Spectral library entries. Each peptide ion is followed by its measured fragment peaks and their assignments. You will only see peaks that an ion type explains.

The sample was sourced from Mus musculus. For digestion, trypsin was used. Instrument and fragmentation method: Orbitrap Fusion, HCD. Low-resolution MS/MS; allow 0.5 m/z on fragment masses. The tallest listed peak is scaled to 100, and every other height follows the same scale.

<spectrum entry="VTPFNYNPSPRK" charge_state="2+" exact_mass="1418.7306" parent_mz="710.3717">
<data>
  <pt x="129.1" int="19" ann="y1-H2O"/>
  <pt x="147.1" int="4" ann="y1"/>
  <pt x="173.1" int="11" ann="a2"/>
  <pt x="201.2" int="8" ann="b2"/>
  <pt x="400.2" int="3" ann="y3"/>
  <pt x="487.3" int="3" ann="y4"/>
  <pt x="488.4" int="4" ann="y8^2"/>
  <pt x="584.4" int="21" ann="y5"/>
  <pt x="585.4" int="5" ann="y5 iso1"/>
  <pt x="610.6" int="100" ann="y10^2"/>
  <pt x="661.1" int="15" ann="y11^2"/>
  <pt x="698.4" int="18" ann="y6"/>
  <pt x="701.3" int="12" ann="p-H2O^2"/>
  <pt x="861.5" int="11" ann="y7"/>
  <pt x="862.5" int="5" ann="y7 iso1"/>
  <pt x="975.6" int="17" ann="y8"/>
  <pt x="976.5" int="6" ann="y8 iso1"/>
  <pt x="1122.6" int="7" ann="y9"/>
  <pt x="1123.6" int="5" ann="y9 iso1"/>
  <pt x="1219.7" int="18" ann="y10"/>
  <pt x="1220.7" int="13" ann="y10 iso1"/>
</data>
</spectrum>
Probability correct: 99%

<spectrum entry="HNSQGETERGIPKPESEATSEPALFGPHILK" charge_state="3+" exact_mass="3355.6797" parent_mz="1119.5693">
<data>
  <pt x="129.1" int="12" ann="y1-H2O"/>
  <pt x="147.1" int="4" ann="y1"/>
  <pt x="235.2" int="7" ann="b2-NH3"/>
  <pt x="252.1" int="23" ann="b2"/>
  <pt x="339.2" int="6" ann="b3"/>
  <pt x="467.3" int="4" ann="b4"/>
  <pt x="524.2" int="5" ann="b5"/>
  <pt x="605.3" int="8" ann="b11^2"/>
  <pt x="653.4" int="4" ann="b6"/>
  <pt x="664.4" int="15" ann="y6"/>
  <pt x="665.6" int="4" ann="y6 iso1"/>
  <pt x="709.0" int="8" ann="b13-H2O^2"/>
  <pt x="717.9" int="19" ann="b13^2"/>
  <pt x="962.3" int="18" ann="y18^2"/>
  <pt x="974.7" int="23" ann="b18^2"/>
  <pt x="995.8" int="47" ann="y9"/>
  <pt x="1033.6" int="38" ann="b29^3"/>
  <pt x="1071.1" int="100" ann="b30^3"/>
  <pt x="1074.4" int="43" ann="y30^3 or y20^2"/>
  <pt x="1092.7" int="47" ann="y10"/>
  <pt x="1114.0" int="83" ann="p-H2O^3"/>
  <pt x="1133.3" int="42" ann="b21^2"/>
  <pt x="1209.6" int="21" ann="b11"/>
  <pt x="1210.6" int="13" ann="b11 iso1"/>
  <pt x="1273.7" int="12" ann="b24^2"/>
  <pt x="1308.7" int="8" ann="y12"/>
  <pt x="1347.4" int="14" ann="b25^2"/>
  <pt x="1409.8" int="9" ann="y13"/>
  <pt x="1434.7" int="7" ann="b13"/>
  <pt x="1435.7" int="8" ann="b13 iso1"/>
  <pt x="1446.1" int="3" ann="y27^2"/>
</data>
</spectrum>
Probability correct: 99%

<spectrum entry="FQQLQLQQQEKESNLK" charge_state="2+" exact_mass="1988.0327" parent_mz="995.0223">
<data>
  <pt x="129.1" int="28" ann="y1-H2O"/>
  <pt x="147.1" int="10" ann="y1"/>
  <pt x="242.2" int="13" ann="y2-H2O"/>
  <pt x="259.1" int="13" ann="b2-NH3"/>
  <pt x="276.2" int="47" ann="b2"/>
  <pt x="374.2" int="12" ann="y3"/>
  <pt x="386.1" int="9" ann="b3-H2O"/>
  <pt x="387.3" int="10" ann="b3-NH3"/>
  <pt x="404.2" int="56" ann="b3"/>
  <pt x="405.1" int="8" ann="b3 iso1"/>
  <pt x="461.3" int="20" ann="y4"/>
  <pt x="517.4" int="21" ann="b4"/>
  <pt x="590.3" int="19" ann="y5"/>
  <pt x="628.4" int="10" ann="b5-NH3"/>
  <pt x="645.4" int="18" ann="b5"/>
  <pt x="718.4" int="20" ann="y6"/>
  <pt x="758.4" int="20" ann="b6"/>
  <pt x="793.7" int="18" ann="y13^2"/>
  <pt x="847.4" int="24" ann="y7"/>
  <pt x="848.7" int="36" ann="y14-H2O^2"/>
  <pt x="857.5" int="32" ann="y14^2"/>
  <pt x="986.3" int="100" ann="p-H2O^2"/>
  <pt x="1085.5" int="6" ann="y9-H2O"/>
  <pt x="1086.6" int="15" ann="y9-NH3"/>
  <pt x="1087.5" int="7" ann="y9-NH3 iso1"/>
  <pt x="1103.6" int="22" ann="y9"/>
  <pt x="1142.5" int="7" ann="b9"/>
  <pt x="1231.6" int="30" ann="y10"/>
  <pt x="1232.7" int="15" ann="y10 iso1"/>
  <pt x="1344.7" int="39" ann="y11"/>
  <pt x="1345.8" int="18" ann="y11 iso1"/>
  <pt x="1382.7" int="21" ann="b11-NH3"/>
  <pt x="1383.8" int="20" ann="b11-NH3 iso1"/>
  <pt x="1472.8" int="15" ann="y12"/>
  <pt x="1473.8" int="7" ann="y12 iso1"/>
  <pt x="1585.9" int="2" ann="y13"/>
  <pt x="1615.9" int="1" ann="b13"/>
</data>
</spectrum>
Probability correct: 99%

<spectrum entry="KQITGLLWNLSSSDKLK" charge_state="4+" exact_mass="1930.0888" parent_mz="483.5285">
<data>
  <pt x="129.3" int="31" ann="b2^2"/>
  <pt x="159.2" int="100" ann="imm W"/>
  <pt x="352.2" int="13" ann="b3-H2O"/>
  <pt x="388.4" int="17" ann="y3"/>
  <pt x="439.3" int="12" ann="y8^2"/>
  <pt x="496.5" int="25" ann="y9^2"/>
  <pt x="528.4" int="54" ann="b5"/>
  <pt x="589.5" int="54" ann="y10^2"/>
  <pt x="641.4" int="86" ann="b6"/>
  <pt x="642.4" int="37" ann="b6 iso1"/>
  <pt x="677.4" int="30" ann="y6"/>
  <pt x="754.6" int="30" ann="b7"/>
  <pt x="755.5" int="14" ann="b7 iso1"/>
  <pt x="764.5" int="66" ann="y7"/>
  <pt x="765.5" int="30" ann="y7 iso1"/>
  <pt x="877.5" int="31" ann="y8"/>
  <pt x="878.5" int="18" ann="y8 iso1"/>
  <pt x="974.5" int="6" ann="y9-NH3"/>
  <pt x="991.6" int="25" ann="y9"/>
  <pt x="992.5" int="17" ann="y9 iso1"/>
  <pt x="1177.7" int="2" ann="y10"/>
  <pt x="1178.6" int="2" ann="y10 iso1"/>
</data>
</spectrum>
Probability correct: 99%